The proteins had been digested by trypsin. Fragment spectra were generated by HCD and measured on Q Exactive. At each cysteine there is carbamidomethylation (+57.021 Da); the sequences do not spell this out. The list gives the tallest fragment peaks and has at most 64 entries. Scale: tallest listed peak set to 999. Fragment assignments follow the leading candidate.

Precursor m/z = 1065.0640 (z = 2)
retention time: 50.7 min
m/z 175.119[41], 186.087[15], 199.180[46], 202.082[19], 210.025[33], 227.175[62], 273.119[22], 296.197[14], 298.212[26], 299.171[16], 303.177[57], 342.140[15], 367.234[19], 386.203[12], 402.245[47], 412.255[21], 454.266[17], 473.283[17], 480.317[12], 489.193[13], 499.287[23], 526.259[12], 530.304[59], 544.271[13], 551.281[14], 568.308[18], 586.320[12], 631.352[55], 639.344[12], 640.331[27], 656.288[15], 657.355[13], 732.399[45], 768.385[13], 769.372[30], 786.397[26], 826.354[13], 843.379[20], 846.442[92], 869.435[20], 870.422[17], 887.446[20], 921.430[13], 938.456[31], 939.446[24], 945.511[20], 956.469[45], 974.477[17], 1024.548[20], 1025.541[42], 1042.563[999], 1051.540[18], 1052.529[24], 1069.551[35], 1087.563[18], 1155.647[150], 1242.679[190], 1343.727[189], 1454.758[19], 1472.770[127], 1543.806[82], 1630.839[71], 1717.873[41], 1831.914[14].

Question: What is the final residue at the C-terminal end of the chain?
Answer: R = arginine.

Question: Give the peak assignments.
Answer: 175.119 = y1 +R, 303.177 = y2 +Q, 402.245 = y3 +V, 473.283 = y4 +A, 530.304 = y5 +G, 631.352 = y6 +T, 732.399 = y7 +T, 846.442 = y8 +N, 945.511 = y9 +V, 1042.563 = y10 +P, 1155.647 = y11 +L, 1242.679 = y12 +S, 1343.727 = y13 +T, 1472.770 = y14 +E, 1543.806 = y15 +A, 1630.839 = y16 +S, 1717.873 = y17 +S, 1831.914 = y18 +N, 227.175 = b2 +LL, 298.212 = b3 +A, 412.255 = b4 +N, 499.287 = b5 +S, 586.320 = b6 +S, 657.355 = b7 +A, 786.397 = b8 +E, 887.446 = b9 +T, 974.477 = b10 +S, 1087.563 = b11 +L, 1024.548 = y10-H2O, 1025.541 = y10-NH3, 1454.758 = y14-H2O, 568.308 = b6-H2O, 639.344 = b7-H2O, 640.331 = b7-NH3, 768.385 = b8-H2O, 769.372 = b8-NH3, 869.435 = b9-H2O, 870.422 = b9-NH3, 956.469 = b10-H2O, 1069.551 = b11-H2O, 199.180 = a2, 186.087 = internal AN, 202.082 = internal NS, 273.119 = internal ANS, 299.171 = internal LAN, 386.203 = internal LANS

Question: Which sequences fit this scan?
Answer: LLANSSAETSLPVNTTGAVQR
Posterior probability: 99%

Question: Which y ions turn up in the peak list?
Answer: y1, y2, y3, y4, y5, y6, y7, y8, y9, y10, y11, y12, y13, y14, y15, y16, y17 and y18.